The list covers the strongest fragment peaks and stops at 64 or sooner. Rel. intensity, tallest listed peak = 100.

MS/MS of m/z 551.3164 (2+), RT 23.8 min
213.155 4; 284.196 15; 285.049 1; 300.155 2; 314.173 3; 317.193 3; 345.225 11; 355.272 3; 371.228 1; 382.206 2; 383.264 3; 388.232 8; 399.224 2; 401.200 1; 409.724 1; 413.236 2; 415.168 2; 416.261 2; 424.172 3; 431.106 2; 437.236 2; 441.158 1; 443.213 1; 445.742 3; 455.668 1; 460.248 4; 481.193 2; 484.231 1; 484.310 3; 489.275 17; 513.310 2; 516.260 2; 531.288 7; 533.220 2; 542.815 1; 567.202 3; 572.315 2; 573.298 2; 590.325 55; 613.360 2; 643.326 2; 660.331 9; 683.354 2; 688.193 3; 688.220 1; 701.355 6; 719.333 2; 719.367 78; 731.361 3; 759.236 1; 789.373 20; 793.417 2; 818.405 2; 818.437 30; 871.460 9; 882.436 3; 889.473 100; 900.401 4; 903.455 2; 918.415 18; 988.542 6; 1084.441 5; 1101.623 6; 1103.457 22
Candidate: LVAVETTAAAR, probability 99%
PTMs: none | Theoretical neutral mass: 1100.6190 Da | Matched intensity: 68% | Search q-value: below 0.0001 | Organism: Caulobacter vibrioides | Measured neutral mass: 1100.618 Da | Order not fixed by the main ion series: A9-R11
Peak identities:
| m/z | ion |
|---|---|
| 284.196 | b3+ |
| 300.155 | int(AVE) |
| 317.193 | y3+ |
| 355.272 | a4+ |
| 383.264 | b4+ |
| 388.232 | y4+ |
| 399.224 | int(VAVE) |
| 401.200 | int(AVET) |
| 409.724 | y8++ |
| 489.275 | y5+ |
| 572.315 | y6-H2O+ |
| 573.298 | y6-NH3+ |
| 590.325 | y6+ |
| 613.360 | b6+ |
| 701.355 | y7-H2O+ |
| 719.367 | y7+ |
| 818.437 | y8+ |
| 871.460 | y9-H2O+ |
| 889.473 | y9+ |
| 988.542 | y10+ |
| 1101.623 | precursor+ |
Looks chimeric with: ALEEEADGLR [z=2] - b3+ 314.173, y3+ 345.225, b4+ 443.213, y4+ 460.248, y5+ 531.288, y6+ 660.331, y7+ 789.373, y8+ 918.415

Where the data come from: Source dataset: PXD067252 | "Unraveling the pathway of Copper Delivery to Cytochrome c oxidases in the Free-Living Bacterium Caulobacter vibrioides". Organism(s): Caulobacter vibrioides NA1000. Enzymatic digestion was performed using trypsin. Recorded on timsTOF Pro.